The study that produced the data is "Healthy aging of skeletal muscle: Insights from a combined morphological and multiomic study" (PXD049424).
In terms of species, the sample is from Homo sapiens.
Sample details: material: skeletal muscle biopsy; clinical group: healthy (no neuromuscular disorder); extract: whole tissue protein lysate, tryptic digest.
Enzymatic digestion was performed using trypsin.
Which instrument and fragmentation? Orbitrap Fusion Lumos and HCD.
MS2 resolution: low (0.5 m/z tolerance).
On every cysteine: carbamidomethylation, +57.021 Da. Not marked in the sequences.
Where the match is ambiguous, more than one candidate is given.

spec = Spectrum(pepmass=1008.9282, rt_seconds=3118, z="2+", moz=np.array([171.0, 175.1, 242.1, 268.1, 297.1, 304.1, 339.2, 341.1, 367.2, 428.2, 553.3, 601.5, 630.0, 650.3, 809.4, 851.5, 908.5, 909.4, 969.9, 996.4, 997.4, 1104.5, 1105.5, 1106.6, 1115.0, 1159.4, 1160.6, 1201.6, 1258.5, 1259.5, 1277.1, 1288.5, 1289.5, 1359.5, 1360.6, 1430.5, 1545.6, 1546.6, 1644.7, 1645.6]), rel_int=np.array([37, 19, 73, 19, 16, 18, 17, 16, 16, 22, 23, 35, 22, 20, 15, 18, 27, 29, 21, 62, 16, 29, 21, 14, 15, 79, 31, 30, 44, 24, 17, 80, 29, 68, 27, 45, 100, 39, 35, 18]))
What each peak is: y1 (175.1), y2 (304.1), y5 (650.3), y7 (909.4), y8 (996.4), y9 (1159.4), y10 (1288.5), y11 (1359.5), y12 (1430.5), y13 (1545.6), y14 (1644.7), b2 (171.0), b3 (242.1), y8 isotope (997.4), y9 isotope (1160.6), y10 isotope (1289.5), y11 isotope (1360.6), y13 isotope (1546.6), y14 isotope (1645.6)
Proposed peptides:
- GLAMVDAAEYSCVCGEER (very high)
PTMs: only the fixed ones
Calculated mass: 2015.8387 Da
Error: +1.6 ppm
Share of listed intensity explained: 64%
Cleavages seen: 13 of 17
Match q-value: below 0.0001